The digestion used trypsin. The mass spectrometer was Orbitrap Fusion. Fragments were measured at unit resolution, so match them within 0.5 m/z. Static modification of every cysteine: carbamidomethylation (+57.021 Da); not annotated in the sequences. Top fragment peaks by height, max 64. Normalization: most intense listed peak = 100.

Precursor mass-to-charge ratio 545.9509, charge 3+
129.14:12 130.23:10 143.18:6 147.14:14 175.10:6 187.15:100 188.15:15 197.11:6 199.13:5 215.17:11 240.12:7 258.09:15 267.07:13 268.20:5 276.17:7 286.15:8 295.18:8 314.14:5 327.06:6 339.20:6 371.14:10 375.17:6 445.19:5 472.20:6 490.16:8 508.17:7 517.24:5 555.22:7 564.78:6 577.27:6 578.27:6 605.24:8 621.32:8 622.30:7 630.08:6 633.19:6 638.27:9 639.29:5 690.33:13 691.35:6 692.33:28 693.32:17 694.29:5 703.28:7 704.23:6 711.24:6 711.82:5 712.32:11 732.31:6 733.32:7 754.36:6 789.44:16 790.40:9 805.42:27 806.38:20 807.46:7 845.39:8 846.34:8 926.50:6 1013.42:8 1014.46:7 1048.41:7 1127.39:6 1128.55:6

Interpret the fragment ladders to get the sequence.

Taking the precursor at m/z 545.9509 with its charge of 3+, we get a neutral mass of 1634.831 Da.

y ions in order from the C-terminus, measured from water plus a proton (19.018):
y1 147.14: +128.12 = K/Q
y2 276.17: +129.03 = E
y3 375.17: +99.00 = V
y4 490.16: +114.99 = D
y5 577.27: +87.11 = S
y6 690.33: +113.06 = L/I
y7 789.44: +99.11 = V
y8 926.50: +137.06 = H
y9 1013.42: +86.92 = S
Between the last y ion and the whole peptide (MH+): 622.42 = an unread stretch

Together the steps give (622.42 Da)SHVLSDVE(K/Q), with each open stretch written as its mass. Any L could be I.

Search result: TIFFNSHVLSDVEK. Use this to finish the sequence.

622.42 Da is TIFFN, whose residues add up to 622.311.
Whole peptide: calculated 1634.830 Da, measured 1634.831.

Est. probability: 0.99
Peak annotations: y1-H2O 129.14, y1 147.14, a2 187.15, b2-H2O 197.11, b2 215.17, y2-H2O 258.09, y2 276.17, y3 375.17, y4-H2O 472.20, y4 490.16, y5 577.27, b5-H2O 605.24, y11++ 638.27, y6 690.33, y6 isotope 691.35, b6-H2O 692.33, y7 789.44, y7 isotope 790.40, y8 926.50, y9 1013.42, y9 isotope 1014.46